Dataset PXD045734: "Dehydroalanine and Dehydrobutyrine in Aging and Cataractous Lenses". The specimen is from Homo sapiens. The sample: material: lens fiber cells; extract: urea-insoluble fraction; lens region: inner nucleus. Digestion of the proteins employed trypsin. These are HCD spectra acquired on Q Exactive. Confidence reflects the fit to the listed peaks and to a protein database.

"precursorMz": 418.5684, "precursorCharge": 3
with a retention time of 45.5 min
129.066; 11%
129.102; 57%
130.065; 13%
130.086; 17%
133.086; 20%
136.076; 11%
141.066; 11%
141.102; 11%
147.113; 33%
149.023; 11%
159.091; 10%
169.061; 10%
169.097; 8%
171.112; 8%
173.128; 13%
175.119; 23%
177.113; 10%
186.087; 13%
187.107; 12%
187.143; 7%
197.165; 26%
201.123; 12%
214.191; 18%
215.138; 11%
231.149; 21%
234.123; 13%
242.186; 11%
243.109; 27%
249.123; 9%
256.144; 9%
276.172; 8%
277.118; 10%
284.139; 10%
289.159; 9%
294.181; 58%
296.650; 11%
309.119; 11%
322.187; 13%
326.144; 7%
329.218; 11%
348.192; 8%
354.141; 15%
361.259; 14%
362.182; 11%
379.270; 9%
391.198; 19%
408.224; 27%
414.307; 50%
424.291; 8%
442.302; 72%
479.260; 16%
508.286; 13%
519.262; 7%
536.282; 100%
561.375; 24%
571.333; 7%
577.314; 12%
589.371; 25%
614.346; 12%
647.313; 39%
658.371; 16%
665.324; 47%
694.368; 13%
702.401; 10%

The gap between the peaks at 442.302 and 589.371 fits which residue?
Observed 147.069, residue mass 147.068, matched to phenylalanine (F).

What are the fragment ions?
147.113 [y1], 294.181 [y2], 408.224 [y3], 479.260 [y4], 536.282 [y5], 665.324 [y6], 242.186 [b2], 329.218 [b3], 442.302 [b4], 589.371 [b5], 129.102 [y1-H2O], 130.086 [y1-NH3], 276.172 [y2-H2O], 391.198 [y3-NH3], 647.313 [y6-H2O], 424.291 [b4-H2O], 214.191 [a2], 414.307 [a4], 561.375 [a5], 129.066 [internal GA], 173.128 [internal IS-CO], 186.087 [internal AN], 201.123 [internal IS], 243.109 [internal GAN], 249.123 [internal FE-CO], 277.118 [internal FE], 348.192 [internal SLF]

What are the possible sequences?
KISLFEGANFK (99%)

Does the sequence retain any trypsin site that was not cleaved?
The missed-cleavage count is 1, with no cut after K1.